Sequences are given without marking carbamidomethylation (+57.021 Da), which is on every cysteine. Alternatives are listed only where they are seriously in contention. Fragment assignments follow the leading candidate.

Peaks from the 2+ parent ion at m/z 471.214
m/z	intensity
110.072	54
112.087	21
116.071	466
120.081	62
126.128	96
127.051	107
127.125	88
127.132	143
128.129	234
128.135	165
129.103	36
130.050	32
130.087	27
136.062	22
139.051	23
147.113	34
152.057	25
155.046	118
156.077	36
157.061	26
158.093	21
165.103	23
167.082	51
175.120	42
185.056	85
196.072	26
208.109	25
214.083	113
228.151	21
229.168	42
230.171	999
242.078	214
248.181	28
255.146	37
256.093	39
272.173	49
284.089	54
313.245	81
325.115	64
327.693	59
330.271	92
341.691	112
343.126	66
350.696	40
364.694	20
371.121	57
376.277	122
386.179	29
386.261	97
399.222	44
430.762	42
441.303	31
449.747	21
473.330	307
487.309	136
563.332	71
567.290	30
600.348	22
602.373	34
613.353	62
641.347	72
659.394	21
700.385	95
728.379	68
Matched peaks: -
Leading candidate: unidentified

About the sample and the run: Species sampled: Mus musculus.